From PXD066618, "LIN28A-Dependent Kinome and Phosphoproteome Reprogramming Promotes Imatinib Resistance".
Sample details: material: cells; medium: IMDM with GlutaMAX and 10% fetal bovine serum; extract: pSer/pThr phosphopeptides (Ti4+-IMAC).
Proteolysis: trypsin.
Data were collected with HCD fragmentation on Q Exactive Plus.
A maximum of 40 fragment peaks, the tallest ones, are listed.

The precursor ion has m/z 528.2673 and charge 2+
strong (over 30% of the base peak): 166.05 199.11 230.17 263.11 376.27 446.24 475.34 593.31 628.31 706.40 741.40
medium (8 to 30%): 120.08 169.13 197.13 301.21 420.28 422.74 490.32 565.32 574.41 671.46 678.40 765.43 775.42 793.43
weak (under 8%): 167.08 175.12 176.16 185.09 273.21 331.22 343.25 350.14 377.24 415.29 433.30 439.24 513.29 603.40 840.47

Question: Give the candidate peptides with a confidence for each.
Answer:
#1 [TMT6plex]-TDFLSPM[Oxidation] 99%

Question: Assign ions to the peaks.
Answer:
166.05  y1
263.11  y2
350.14  y3
331.22  b1
446.24  b2
593.31  b3
706.40  b4
793.43  b5
199.11  y2-64
775.42  b5-18
565.32  a3
678.40  a4
765.43  a5
167.08  int SP-18
185.09  int SP
120.08  Imm-F
230.17  cleaved tag

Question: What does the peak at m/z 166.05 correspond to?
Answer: Ion y1 is the peak at m/z 166.05: the last residue (M), charge 1+.

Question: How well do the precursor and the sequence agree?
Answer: m/z (calc) = 528.2677; error = -0.7 ppm.